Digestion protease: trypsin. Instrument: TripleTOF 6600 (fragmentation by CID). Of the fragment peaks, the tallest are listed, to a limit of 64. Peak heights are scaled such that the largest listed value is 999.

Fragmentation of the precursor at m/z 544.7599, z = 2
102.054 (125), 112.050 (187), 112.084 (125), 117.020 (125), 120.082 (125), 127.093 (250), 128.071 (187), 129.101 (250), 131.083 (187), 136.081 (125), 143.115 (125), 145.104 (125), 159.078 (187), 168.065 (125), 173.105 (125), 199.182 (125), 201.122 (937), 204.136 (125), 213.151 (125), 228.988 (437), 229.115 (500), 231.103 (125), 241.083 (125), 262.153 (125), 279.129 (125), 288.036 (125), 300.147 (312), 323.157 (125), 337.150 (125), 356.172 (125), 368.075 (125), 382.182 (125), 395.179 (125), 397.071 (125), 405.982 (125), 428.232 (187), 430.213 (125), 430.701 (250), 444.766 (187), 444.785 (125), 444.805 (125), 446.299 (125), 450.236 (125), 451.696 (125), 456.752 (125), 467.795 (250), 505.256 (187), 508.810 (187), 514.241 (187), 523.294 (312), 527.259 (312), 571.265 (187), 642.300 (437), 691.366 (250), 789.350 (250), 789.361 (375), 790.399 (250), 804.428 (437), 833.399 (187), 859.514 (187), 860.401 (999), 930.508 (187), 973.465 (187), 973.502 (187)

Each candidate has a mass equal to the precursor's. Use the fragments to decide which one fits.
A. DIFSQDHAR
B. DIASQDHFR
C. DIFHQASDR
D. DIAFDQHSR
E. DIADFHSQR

The peptide is DIAFDQHSR (D).

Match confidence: firm, 99%
Labelled peaks: 120.082 [Imm-F], 201.122 [a2], 229.115 [b2], 262.153 [y2], 382.182 [y3-17], 395.179 [y6^2], 430.701 [y7^2], 527.259 [y4], 642.300 [y5], 789.361 [y6], 860.401 [y7], 973.502 [y8]